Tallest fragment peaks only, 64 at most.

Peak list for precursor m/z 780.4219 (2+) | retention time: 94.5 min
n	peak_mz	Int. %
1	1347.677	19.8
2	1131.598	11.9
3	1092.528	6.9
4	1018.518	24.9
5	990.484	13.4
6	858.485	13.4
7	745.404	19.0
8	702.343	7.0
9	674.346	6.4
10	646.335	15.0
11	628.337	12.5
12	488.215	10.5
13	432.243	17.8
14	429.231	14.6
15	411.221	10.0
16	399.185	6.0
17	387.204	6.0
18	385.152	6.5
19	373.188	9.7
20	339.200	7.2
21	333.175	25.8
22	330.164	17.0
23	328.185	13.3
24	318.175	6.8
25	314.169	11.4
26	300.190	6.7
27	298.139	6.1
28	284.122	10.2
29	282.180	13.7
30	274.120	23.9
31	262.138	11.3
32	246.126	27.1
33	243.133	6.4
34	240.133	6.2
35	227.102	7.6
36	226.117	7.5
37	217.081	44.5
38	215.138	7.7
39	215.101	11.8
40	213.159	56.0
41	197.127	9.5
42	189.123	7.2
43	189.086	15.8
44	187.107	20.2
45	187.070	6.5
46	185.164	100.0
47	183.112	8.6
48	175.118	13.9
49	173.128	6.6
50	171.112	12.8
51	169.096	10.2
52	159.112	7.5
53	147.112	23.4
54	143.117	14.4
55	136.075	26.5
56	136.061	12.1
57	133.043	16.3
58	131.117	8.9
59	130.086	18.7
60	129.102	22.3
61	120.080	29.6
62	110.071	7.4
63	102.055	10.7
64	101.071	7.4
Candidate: IVSELC[Carbamidomethyl]LVDVVADK (99%)
Theoretical neutral mass: 1558.8276 Da; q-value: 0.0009; Species: Brugia malayi; Cleavage: one end was not made by the enzyme; Residues whose order the peaks leave open: I1-V2, D9-V10
Annotation: 185.164 (a2), 213.159 (b2), 217.081 (int(SE)), 246.126 (int(LC[Carbamidomethyl]-CO)), 333.175 (y3), 1018.518 (y9), 274.120 (int(LC[Carbamidomethyl])), 147.112 (y1), 129.102 (y1-H2O), 187.107 (int(VS)), 1347.677 (y12), 745.404 (y7), 130.086 (y1-NH3), 432.243 (y4), 330.164 (int(SEL)), 133.043 (imm C(cam)), 189.086 (int(SE-CO)), 646.335 (y6), 429.231 (b4), 143.117 (int(VA-CO)), 282.180 (b3-H2O), 858.485 (y8), 328.185 (int(LVD)), 171.112 (int(VA)), 1131.598 (y10), 215.101 (int(VD)), 314.169 (int(VDV)), 262.138 (y2), 102.055 (imm E), 488.215 (int(C[Carbamidomethyl]LVD)), 169.096 (int(VS-H2O)), 411.221 (b4-H2O), 373.188 (int(C[Carbamidomethyl]LV)), 215.138 (int(EL-CO)), 159.112 (int(VS-CO)), 702.343 (b6), 300.190 (b3), 187.070 (int(AD)), 243.133 (int(EL)), 674.346 (y12++), 387.204 (int(LC[Carbamidomethyl]L))

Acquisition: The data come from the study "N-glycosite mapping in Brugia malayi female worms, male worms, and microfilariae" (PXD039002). This one is from Brugia malayi. Sample details: material: microfilariae; time: microfilariae; treatment: PNGase F deglycosylation in 18O water; extract: total tryptic peptides (no enrichment). Enzyme: trypsin. Data were collected with HCD fragmentation on Q Exactive.